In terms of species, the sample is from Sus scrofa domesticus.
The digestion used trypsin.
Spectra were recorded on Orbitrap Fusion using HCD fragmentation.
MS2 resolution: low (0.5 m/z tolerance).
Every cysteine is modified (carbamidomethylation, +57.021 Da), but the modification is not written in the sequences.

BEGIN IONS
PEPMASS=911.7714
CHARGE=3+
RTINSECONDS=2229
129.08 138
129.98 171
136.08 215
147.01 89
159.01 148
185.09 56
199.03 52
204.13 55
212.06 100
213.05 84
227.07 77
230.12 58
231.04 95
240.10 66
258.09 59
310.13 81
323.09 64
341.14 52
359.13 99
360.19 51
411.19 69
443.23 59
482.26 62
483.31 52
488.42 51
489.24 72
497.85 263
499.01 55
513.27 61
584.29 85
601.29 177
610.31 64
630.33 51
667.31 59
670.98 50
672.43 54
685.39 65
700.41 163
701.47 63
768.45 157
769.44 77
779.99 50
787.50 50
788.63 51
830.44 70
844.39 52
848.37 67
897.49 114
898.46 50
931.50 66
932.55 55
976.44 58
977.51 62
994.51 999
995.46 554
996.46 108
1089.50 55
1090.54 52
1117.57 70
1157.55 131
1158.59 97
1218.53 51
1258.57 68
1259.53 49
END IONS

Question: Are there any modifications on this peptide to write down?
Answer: No, there is none to report.

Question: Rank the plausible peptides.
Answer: KETEIVSGSWTEQTYPEGTQATYK [0.99]

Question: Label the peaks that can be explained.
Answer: y1 = 147.01; y2 = 310.13; y3 = 411.19; y4 = 482.26; y5 = 610.31; y7 = 768.45; y8 = 897.49; y9 = 994.51; y9++ = 497.85; y10 = 1157.55; y11 = 1258.57; b2 = 258.09; b3 = 359.13; b5 = 601.29; b6 = 700.41; b7 = 787.50; b8 = 844.39; b9 = 931.50; b10 = 1117.57; b11 = 1218.53; y1-H2O = 129.08; y9-H2O = 976.44; y9-NH3 = 977.51; b2-H2O = 240.10; b3-H2O = 341.14; b5-NH3 = 584.29; a2 = 230.12; a6 = 672.43; b2++ or y1-NH3 = 129.98; immonium Y = 136.08; immonium W = 159.01; b6 M+1 = 701.47; y8 M+1 = 898.46; y9 M+1 = 995.46; y10 M+1 = 1158.59; y11 M+1 = 1259.53

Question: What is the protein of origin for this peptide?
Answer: Complement factor H (CFH, A0A8D0X6H7), residues 28 to 51 (other genes whose proteins hold it: 20).

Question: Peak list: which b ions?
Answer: b2, b3, b5, b6, b7, b8, b9, b10 and b11.